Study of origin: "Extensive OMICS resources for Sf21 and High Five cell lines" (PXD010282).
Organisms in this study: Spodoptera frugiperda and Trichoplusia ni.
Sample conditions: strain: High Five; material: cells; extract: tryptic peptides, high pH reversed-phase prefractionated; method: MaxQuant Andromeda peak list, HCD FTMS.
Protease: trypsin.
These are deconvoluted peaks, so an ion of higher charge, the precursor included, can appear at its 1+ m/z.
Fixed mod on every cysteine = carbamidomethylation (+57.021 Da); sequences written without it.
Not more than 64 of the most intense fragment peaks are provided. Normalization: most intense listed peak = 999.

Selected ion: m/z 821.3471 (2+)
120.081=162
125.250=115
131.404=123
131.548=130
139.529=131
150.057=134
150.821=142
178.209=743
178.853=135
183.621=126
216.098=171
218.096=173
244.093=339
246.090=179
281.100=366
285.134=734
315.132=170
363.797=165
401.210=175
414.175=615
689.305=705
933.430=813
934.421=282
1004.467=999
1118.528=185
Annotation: 150.057 is y1+, 281.100 is y2+, 285.134 is b2+, 414.175 is b3+, 689.305 is b5+, 933.430 is b7+, 1004.467 is b8+, 216.098 is internal-NE-CO, 218.096 is internal-NM-CO, 244.093 is internal-NE, 246.090 is internal-NM, 315.132 is internal-ANE, 120.081 is imm F
Match: FHEFQMLANENMM, secure
Modified residues: none
Precursor mass error: +0.7 ppm
Matched intensity: 69%
Cleavages seen: 7 of 12
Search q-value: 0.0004
Organism: Trichoplusia ni
Neutral mass: 1640.680 Da
Cleavage: one end was not made by the enzyme
Residues whose order the peaks leave open: F1-H2, F4-Q5, M6-L7, N9-N11